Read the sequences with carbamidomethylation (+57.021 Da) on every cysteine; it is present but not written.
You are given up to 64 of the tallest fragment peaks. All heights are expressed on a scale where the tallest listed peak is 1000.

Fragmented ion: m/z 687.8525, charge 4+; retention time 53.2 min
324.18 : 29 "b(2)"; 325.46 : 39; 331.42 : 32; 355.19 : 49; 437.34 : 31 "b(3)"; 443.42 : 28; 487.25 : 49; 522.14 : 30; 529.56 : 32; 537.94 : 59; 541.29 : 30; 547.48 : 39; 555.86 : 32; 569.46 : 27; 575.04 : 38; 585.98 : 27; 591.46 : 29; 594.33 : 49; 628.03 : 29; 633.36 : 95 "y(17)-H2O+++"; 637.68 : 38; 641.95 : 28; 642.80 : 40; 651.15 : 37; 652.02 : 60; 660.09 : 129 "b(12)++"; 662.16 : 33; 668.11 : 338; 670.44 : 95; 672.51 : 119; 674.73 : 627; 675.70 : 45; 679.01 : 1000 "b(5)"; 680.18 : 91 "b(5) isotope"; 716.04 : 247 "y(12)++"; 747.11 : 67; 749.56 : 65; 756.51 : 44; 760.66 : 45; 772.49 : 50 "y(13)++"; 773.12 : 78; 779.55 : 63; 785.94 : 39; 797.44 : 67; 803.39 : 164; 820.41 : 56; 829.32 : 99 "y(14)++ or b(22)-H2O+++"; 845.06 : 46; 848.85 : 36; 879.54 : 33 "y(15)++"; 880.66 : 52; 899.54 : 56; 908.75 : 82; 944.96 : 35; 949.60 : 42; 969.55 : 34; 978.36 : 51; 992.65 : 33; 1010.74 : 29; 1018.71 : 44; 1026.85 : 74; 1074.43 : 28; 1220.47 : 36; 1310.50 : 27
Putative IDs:
1. WHLNQPGTGTLLPWHSYNTADLVK	high
PTMs: none
Precursor error: -0.4 ppm
Bond coverage: 6 of 23
Protein: Large ribosomal subunit protein uL15/eL18 domain-containing protein (Tb05.6E7.1030, Q57U68)
Order not shown by the fragments: W1-H2, N4-Q5, P6-G9, T10-L11, P13-K24

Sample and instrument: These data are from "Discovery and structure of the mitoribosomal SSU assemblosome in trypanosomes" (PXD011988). Organism(s): Trypanosoma brucei brucei TREU927. Affinity-purified small subunit assembly intermediate of the Trypanosoma brucei mitochondrial ribosome was analysed by LC-MS/MS to inventory mitoribosomal proteins and maturation factors. The inventory supported a cryo-EM structure. No comparison groups are designed. The sample: strain: TREU927; material: affinity-purified mitoribosomal small subunit assembly intermediate. The sample was digested using trypsin. Recorded on LTQ Orbitrap Elite. The fragment scans are low resolution (about ±0.5 m/z).